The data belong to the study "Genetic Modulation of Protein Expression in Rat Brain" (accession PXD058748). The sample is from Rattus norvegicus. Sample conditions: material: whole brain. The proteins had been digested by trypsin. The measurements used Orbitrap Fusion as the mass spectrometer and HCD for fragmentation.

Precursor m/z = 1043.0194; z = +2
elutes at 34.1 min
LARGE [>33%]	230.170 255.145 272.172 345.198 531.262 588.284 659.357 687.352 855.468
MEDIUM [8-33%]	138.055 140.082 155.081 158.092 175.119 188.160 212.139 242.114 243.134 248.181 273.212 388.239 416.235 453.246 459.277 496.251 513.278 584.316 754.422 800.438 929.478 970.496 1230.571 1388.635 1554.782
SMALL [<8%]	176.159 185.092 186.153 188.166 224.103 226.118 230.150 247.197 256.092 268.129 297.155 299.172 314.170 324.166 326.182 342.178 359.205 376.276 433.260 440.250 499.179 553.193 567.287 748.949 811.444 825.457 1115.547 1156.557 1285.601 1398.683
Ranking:
* [+229.1629]-DADGVLEADDTGIAPGSPR 0.99
PTMs: a TMT 6/10/11-plex tag on the N-terminus | Chemical formula: C84[13C]4H142N23[15N]O34 | Precursor mass error: +0.8 ppm | Intensity explained: 81% | Source protein: Receptor-type tyrosine-protein phosphatase zeta (Ptprz1, Q62656) | Organism: Rattus norvegicus | Measured neutral mass: 2084.024 Da | Order not fixed by the main ion series: A8-D9, P15-G16
Assignments: internal-PG = 155.081, y1-17 = 158.092, y1 = 175.119, internal-SP = 185.092, internal-PGS-18 = 224.103, internal-APG = 226.118, whole tag = 230.170, internal-PGS = 242.114, internal-LE = 243.134, y2-17 = 255.145, y2 = 272.172, internal-LEA = 314.170, y3-17 = 342.178, b1 = 345.198, y3 = 359.205, a2 = 388.239, b2 = 416.235, y5-17 = 496.251, y5 = 513.278, b3 = 531.262, y6-17 = 567.287, y6 = 584.316, b4 = 588.284, a5 = 659.357, b5 = 687.352, y8 = 754.422, b6 = 800.438, y9 = 855.468, b7 = 929.478, y10 = 970.496, b9 = 1115.547, y12 = 1156.557, b10 = 1230.571, y13 = 1285.601, b12 = 1388.635, y14 = 1398.683, y16 = 1554.782